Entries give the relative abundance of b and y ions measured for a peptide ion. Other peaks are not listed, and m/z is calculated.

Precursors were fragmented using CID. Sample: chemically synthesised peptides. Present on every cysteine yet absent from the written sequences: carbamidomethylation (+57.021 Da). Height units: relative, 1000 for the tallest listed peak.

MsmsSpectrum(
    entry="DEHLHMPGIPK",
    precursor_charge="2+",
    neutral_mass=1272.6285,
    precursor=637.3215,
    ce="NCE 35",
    productMz=[1030.48,515.29,779.42,763.32,244.17,579.81,511.32,495.22,382.14,892.51,642.36,446.76,515.74,245.08,564.27,917.39,357.25,459.20,632.28,414.27,1029.57,1127.53,430.69,860.37],
    int=[1000,530,490,480,460,400,370,240,220,200,90,80,80,70,60,50,40,40,40,30,30,30,20,10],
    ion=["b9","y9 2+","y7","b6","y2","y10 2+","y5","b4","b3","y8","y6","y8 2+","b9 2+","b2","b10 2+","b8","y3","b8 2+","b5","y4","y9","b10","b7 2+","b7"]
)

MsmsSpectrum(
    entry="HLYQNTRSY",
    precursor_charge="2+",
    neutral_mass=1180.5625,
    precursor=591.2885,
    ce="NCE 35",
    productMz=[931.43,251.15,768.36,1044.51,457.24,640.30,500.75,414.21,542.27,526.26,425.21,656.32,269.11,466.22,522.76,913.46],
    int=[1000,460,230,160,110,100,80,60,50,30,20,20,10,10,10,10],
    ion=["y7","b2","y6","y8","b7 2+","y5","b8 2+","b3","b4","y4","y3","b5","y2","y7 2+","y8 2+","b7"]
)

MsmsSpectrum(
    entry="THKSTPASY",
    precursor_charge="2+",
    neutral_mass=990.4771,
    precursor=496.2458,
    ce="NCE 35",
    productMz=[753.38,445.72,405.71,269.11,723.38,239.11,437.20,182.08,555.29,454.24,810.41,367.21,362.19,538.25,340.15,625.28,326.67,652.34,227.62],
    int=[1000,787,638,617,606,585,532,277,266,213,160,149,117,96,74,53,32,32,11],
    ion=["y7","y8 2+","b8 2+","y2","b7","b2","y4","y1","b5","b4","b8","b3","b7 2+","y5","y3","y6","b6 2+","b6","b4 2+"]
)

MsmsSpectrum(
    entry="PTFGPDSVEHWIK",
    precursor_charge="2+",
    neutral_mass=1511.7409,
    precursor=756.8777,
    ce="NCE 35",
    productMz=[657.83,1110.56,1167.58,898.48,708.35,615.28,584.29,627.28,583.34,712.38,1314.65,1067.48,555.78,683.82,1253.56,1366.64,446.28,930.42,811.45,534.24,403.20,702.31,260.20,346.18,1013.51,507.26,801.38,1415.70,500.25,406.23],
    int=[1000,699,699,614,518,410,374,374,361,349,325,313,277,265,253,241,229,193,157,145,84,84,72,60,60,36,36,36,24,12],
    ion=["y11 2+","y9","y10","y7","y12 2+","b6","y10 2+","b11 2+","y4","y5","y11","b10","y9 2+","b12 2+","b11","b12","y3","b9","y6","b10 2+","b4","b7","y2","b3","y8","y8 2+","b8","y12","b5","y6 2+"]
)

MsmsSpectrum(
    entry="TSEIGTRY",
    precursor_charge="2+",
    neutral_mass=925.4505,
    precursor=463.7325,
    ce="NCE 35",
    productMz=[496.25,609.34,738.38,431.21,318.13,745.38,182.08,189.09,373.20,439.23,413.21,369.69,338.18,488.24,825.41,589.28],
    int=[1000,480,400,350,260,220,180,170,120,110,90,80,70,30,30,20],
    ion=["y4","y5","y6","b4","b3","b7","y1","b2","b7 2+","y3","y7 2+","y6 2+","y2","b5","y7","b6"]
)

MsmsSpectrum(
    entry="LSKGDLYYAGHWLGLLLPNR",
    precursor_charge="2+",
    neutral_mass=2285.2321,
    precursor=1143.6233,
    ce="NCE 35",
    productMz=[1275.73,1346.77,1509.83,1081.65,1901.03,782.49,895.57,1043.57,1205.59,1504.76,1218.71,1787.95,386.24,1672.90,1391.67,979.52,1011.51,499.30,612.38,893.49,940.48,1674.86,1785.98,1068.54,777.41,725.47,999.55,1087.08,501.27,614.35,951.01,1056.57,755.42,1561.78,836.95,1958.03,894.48,609.86,696.34,781.39,603.30,638.37,673.89,534.77,752.88],
    int=[1000,950,840,720,590,580,520,450,440,430,410,370,340,340,330,290,270,260,240,240,210,210,210,160,150,140,140,120,110,110,110,80,60,60,50,50,40,30,30,30,20,20,20,10,10],
    ion=["y11","y12","y13","y9","b17","y7","y8","y18 2+","b11","b13","y10","b16","b4","y14","b12","y17 2+","b9","y4","y5","y15 2+","b8","b15","y15","b10","b7","y6","b18 2+","y19 2+","b5","b6","y16 2+","b19 2+","y13 2+","b14","y14 2+","y17","b16 2+","y10 2+","b12 2+","b14 2+","b11 2+","y11 2+","y12 2+","b10 2+","b13 2+"]
)

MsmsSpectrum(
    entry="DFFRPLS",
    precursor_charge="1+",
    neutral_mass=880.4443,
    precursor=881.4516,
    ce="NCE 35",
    productMz=[766.42,566.27,776.41,619.36,663.32,316.19,410.17],
    int=[1000,250,250,30,30,20,20],
    ion=["y6","b4","b6","y5","b5","y3","b3"]
)

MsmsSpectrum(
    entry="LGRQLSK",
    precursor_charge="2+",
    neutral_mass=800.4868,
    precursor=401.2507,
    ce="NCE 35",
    productMz=[655.39,568.36,234.14,147.11,344.71,688.41,455.27,327.21,328.20,347.23,475.29,171.11,284.68,316.20,228.14,631.39],
    int=[1000,818,330,284,273,159,136,125,114,80,57,45,45,45,34,34],
    ion=["b6","b5","y2","y1","y6 2+","y6","b4","b3","b6 2+","y3","y4","b2","b5 2+","y5 2+","b4 2+","y5"]
)

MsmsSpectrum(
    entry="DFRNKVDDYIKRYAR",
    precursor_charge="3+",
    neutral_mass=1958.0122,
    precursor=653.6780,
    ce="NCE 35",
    productMz=[485.29,542.80,875.44,990.46,633.81,760.41,770.92,892.96,600.31,409.22],
    int=[1000,666,278,167,111,111,83,83,56,28],
    ion=["y7 2+","y8 2+","b7","b8","b10 2+","b6","y12 2+","b14 2+","y9 2+","y3"]
)

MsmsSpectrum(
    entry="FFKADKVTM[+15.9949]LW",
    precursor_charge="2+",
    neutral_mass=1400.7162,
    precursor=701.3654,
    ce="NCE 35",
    productMz=[599.32,554.30,979.49,609.30,908.45,836.47,542.78,494.28,1084.55,1107.59,793.43,937.51,318.18,295.14,566.26,627.83,1197.63,665.33,737.40,423.24,465.22,205.10,469.26,454.73,490.25,369.20],
    int=[1000,850,660,340,310,290,230,210,210,210,170,170,160,150,150,130,110,100,90,70,70,50,50,30,30,20],
    ion=["b10 2+","y9 2+","y8","b5","y7","b7","b9 2+","b4","b9","y9","y6","b8","y2","b2","y4","y10 2+","b10","y5","b6","b3","y3","y1","b8 2+","y7 2+","y8 2+","b6 2+"]
)

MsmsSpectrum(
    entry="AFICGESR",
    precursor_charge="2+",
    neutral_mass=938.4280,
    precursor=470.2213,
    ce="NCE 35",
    productMz=[361.17,608.25,721.33,219.11,448.22,332.20,492.23,434.70,262.15,678.29,391.19,304.63,549.25,765.32],
    int=[1000,870,690,380,340,200,120,100,80,60,30,20,20,10],
    ion=["y6 2+","y5","y6","b2","y4","b3","b4","y7 2+","y2","b6","y3","y5 2+","b5","b7"]
)

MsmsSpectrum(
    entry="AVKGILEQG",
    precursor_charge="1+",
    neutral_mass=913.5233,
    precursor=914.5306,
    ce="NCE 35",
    productMz=[711.44,744.43,839.50,582.40,469.31,616.33,299.21,356.23,843.49,446.22,559.31,333.14],
    int=[1000,990,990,680,440,140,90,70,30,20,20,10],
    ion=["b7","y7","b8","b6","b5","y6","b3","b4","y8","y4","y5","y3"]
)